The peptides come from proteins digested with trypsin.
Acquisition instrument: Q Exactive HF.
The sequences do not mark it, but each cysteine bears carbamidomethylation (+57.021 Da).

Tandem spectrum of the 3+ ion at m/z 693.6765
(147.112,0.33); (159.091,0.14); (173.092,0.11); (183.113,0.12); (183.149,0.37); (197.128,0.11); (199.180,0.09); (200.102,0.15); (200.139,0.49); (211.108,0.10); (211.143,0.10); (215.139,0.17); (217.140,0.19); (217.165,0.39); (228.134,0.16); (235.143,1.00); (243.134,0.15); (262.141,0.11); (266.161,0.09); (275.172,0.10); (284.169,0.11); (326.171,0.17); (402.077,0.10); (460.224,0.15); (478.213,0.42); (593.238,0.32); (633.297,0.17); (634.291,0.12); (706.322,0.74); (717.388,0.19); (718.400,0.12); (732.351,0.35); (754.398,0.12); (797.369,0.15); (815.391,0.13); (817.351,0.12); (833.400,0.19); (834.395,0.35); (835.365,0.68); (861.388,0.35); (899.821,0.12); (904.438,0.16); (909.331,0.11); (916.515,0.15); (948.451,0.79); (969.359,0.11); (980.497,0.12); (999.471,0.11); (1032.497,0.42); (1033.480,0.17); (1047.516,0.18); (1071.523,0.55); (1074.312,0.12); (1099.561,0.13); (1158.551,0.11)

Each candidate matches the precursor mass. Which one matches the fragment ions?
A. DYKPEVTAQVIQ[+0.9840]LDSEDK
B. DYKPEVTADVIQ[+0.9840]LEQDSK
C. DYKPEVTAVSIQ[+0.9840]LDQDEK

A.

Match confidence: 0.99
Annotation:
147.112  y1
173.092  int(TA)
200.102  int(AQ)
200.139  int(QV-28)
215.139  int(IQ[+0.9840]-28)
228.134  int(QV)
243.134  int(IQ[+0.9840])
262.141  y2
326.171  int(PEV)
478.213  y4
593.238  y5
706.322  y6
732.351  b6
815.391  b7-18
817.351  y7-18
833.400  b7
835.365  y7
904.438  b8
948.451  y8
1032.497  b9
1047.516  y9
1158.551  y10-17